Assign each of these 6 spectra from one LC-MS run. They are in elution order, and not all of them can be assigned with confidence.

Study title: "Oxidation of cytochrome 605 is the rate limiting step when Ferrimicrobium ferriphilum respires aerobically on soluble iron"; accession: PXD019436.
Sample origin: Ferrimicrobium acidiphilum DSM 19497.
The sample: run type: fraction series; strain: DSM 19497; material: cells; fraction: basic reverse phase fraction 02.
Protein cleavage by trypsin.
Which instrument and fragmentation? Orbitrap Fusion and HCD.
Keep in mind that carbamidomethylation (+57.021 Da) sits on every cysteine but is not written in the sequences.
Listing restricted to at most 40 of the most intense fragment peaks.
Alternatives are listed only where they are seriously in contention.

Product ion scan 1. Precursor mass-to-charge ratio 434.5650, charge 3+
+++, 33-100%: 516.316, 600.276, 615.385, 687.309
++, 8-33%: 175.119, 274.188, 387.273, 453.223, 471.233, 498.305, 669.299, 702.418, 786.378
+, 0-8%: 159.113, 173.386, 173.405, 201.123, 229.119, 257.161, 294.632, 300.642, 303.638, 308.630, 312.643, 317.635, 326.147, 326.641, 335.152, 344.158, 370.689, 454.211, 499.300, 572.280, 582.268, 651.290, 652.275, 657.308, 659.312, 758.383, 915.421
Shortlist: {"ERANQ(deam)SVELVR": 0.98}
Mass error: -0.3 ppm | Matched intensity: 88% | Cleavages seen: 7 of 10
Peak assignments: 175.119 (y1 +R) | 274.188 (y2 +V) | 387.273 (y3 +L) | 516.316 (y4 +E) | 615.385 (y5 +V) | 702.418 (y6 +S) | 471.233 (b4) | 600.276 (b5 +Q(deam)) | 300.642 (b5++) | 687.309 (b6 +S) | 344.158 (b6++) | 786.378 (b7 +V) | 915.421 (b8 +E) | 257.161 (y2-NH3) | 498.305 (y4-H2O) | 453.223 (b4-H2O) | 454.211 (b4-NH3) | 582.268 (b5-H2O) | 669.299 (b6-H2O) | 335.152 (b6-H2O++) | 572.280 (a5) | 659.312 (a6) | 758.383 (a7) | 201.123 (internal-VE-CO) | 229.119 (internal-VE)

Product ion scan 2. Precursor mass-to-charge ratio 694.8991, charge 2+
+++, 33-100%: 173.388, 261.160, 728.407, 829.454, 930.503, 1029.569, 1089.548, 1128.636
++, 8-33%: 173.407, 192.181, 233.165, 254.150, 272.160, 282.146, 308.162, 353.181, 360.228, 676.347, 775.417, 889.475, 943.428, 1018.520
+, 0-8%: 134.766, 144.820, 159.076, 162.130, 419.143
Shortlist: {"IFVVTTPQSAAVR": 0.90}
Mass error: +0.9 ppm | Matched intensity: 58% | Cleavages seen: 5 of 12 | Specificity: one end was not made by the enzyme
Peak assignments: 728.407 (y7) | 829.454 (y8 +T) | 930.503 (y9 +T) | 1029.569 (y10 +V) | 1128.636 (y11 +V) | 261.160 (b2 +IF) | 360.228 (b3 +V) | 233.165 (a2) | 159.076 (internal-SA)

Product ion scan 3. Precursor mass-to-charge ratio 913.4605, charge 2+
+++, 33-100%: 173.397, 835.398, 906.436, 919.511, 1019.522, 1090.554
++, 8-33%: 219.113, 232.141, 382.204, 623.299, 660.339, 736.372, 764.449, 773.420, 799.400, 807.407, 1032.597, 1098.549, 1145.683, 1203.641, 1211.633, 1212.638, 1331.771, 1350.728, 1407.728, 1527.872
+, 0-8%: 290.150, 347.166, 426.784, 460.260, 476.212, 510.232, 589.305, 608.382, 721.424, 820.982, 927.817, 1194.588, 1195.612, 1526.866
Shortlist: {"FAAQ(deam)GFLALAPDLYN(deam)GR": 0.99}
Mass error: +1.0 ppm | Matched intensity: 49% | Cleavages seen: 12 of 16
Peak assignments: 232.141 (y2 +GR) | 347.166 (y3 +N(deam)) | 510.232 (y4 +Y) | 835.398 (y7 +PDL) | 906.436 (y8 +A) | 1019.522 (y9 +L) | 1090.554 (y10 +A) | 1203.641 (y11 +L) | 1407.728 (y13 +GF) | 219.113 (b2 +FA) | 290.150 (b3 +A) | 476.212 (b5 +Q(deam)G) | 736.372 (b7 +FL) | 807.407 (b8 +A)

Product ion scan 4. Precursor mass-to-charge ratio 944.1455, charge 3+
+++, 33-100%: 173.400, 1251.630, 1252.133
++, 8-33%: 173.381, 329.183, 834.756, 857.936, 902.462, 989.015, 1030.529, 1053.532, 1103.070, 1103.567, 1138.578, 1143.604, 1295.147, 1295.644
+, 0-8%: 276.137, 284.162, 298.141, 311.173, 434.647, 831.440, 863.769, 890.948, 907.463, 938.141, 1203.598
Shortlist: {"AGLSPEAVEYVFMGHVLQAGQGQ(deam)ITAR": 0.45, "AGLSPEAVEYVFMGHVLQAGQ(deam)GQITAR": 0.35, "anything else": 0.20}
Peak assignments for the leading candidate: 831.440 (y8) | 902.462 (y9 +A) | 1030.529 (y10 +Q) | 1143.604 (y11 +L) | 857.936 (y16++) | 907.463 (y17++ +V) | 989.015 (y18++ +Y) | 1053.532 (y19++ +E) | 1103.070 (y20++ +V) | 1138.578 (y21++ +A) | 1251.630 (y23++ +PE) | 1295.147 (y24++ +S) | 863.769 (y24+++) | 329.183 (b4) | 311.173 (b4-H2O) | 938.141 (precursor-H2O+++) | 298.141 (internal-PEA) | 1103.567 (y20++ isotope) | 1252.133 (y23++ isotope) | 1295.644 (y24++ isotope)

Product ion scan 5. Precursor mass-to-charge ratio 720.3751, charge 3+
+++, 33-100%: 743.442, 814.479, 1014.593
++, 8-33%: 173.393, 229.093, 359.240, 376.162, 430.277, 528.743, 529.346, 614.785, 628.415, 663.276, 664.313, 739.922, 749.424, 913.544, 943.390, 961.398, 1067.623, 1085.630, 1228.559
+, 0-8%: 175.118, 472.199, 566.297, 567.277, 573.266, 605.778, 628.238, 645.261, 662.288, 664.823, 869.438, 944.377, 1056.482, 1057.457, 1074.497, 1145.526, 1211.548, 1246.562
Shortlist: {"NNFGTQ(deam)PNSLATVADVVAALR": 0.75, "NNFGTQPN(deam)SLATVADVVAALR": 0.20}
Peak assignments for the leading candidate: 175.118 (y1 +R) | 359.240 (y3 +AL) | 430.277 (y4 +A) | 529.346 (y5 +V) | 628.415 (y6 +V) | 743.442 (y7 +D) | 814.479 (y8 +A) | 913.544 (y9 +V) | 1014.593 (y10 +T) | 1085.630 (y11 +A) | 229.093 (b2 +NN) | 376.162 (b3 +F) | 663.276 (b6 +GTQ(deam)) | 961.398 (b9 +PNS) | 1074.497 (b10 +L) | 1145.526 (b11 +A) | 1246.562 (b12 +T) | 1067.623 (y11-H2O) | 739.922 (y15-H2O++) | 645.261 (b6-H2O) | 943.390 (b9-H2O) | 944.377 (b9-NH3) | 1056.482 (b10-H2O) | 1057.457 (b10-NH3) | 1228.559 (b12-H2O)

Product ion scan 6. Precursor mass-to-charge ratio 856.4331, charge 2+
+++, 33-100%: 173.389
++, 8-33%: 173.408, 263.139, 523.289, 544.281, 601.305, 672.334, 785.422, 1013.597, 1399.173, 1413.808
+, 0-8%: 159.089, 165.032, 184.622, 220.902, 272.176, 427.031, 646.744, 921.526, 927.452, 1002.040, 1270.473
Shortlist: {"YADSYTLILAGPPSPF": 0.90}
Mass error: +0.7 ppm | Matched intensity: 33% | Cleavages seen: 5 of 15 | Specificity: one end was not made by the enzyme
Peak assignments: 263.139 (y2 +PF) | 544.281 (y5 +PPS) | 601.305 (y6 +G) | 672.334 (y7 +A) | 785.422 (y8 +L) | 927.452 (b8)